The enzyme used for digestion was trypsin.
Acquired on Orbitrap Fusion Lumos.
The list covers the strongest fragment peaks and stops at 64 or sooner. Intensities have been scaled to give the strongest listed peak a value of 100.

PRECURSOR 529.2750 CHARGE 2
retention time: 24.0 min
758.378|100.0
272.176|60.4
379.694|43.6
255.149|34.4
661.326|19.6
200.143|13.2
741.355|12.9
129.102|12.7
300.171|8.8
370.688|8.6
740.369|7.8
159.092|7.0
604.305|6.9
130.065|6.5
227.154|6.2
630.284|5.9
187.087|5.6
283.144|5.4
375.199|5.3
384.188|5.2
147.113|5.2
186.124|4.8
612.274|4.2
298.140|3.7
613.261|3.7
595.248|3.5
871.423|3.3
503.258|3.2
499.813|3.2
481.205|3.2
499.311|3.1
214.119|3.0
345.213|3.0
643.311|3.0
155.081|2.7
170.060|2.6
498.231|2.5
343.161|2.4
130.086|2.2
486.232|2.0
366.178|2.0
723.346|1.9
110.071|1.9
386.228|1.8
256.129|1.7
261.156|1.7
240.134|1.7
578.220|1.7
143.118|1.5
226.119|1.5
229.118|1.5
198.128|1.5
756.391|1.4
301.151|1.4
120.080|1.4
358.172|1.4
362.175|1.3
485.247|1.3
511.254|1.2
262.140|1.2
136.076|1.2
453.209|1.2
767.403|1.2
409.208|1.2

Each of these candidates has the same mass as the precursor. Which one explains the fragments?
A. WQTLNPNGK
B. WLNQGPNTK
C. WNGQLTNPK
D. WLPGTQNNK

Selected: D, WLPGTQNNK.

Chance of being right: 99%
Peak labels:
129.102,y1-H2O
130.086,y1-NH3
147.113,y1
155.081,internal PG
159.092,Imm-W
256.129,internal PGT
261.156,y2
272.176,a2
300.171,b2
358.172,y3-NH3
370.688,y7-H2O 2+
375.199,y3
379.694,y7 2+
384.188,internal PGTQ
485.247,y4-H2O
486.232,y4-NH3
498.231,internal PGTQN
503.258,y4
604.305,y5
612.274,internal PGTQNN
643.311,y6-H2O
661.326,y6
740.369,y7-H2O
741.355,y7-NH3
758.378,y7
Likely interfering peptide: GKDLYAFDK [z=2] - b2 186.124, y2 262.140, b3 301.151, y3 409.208, y6 756.391, y7 871.423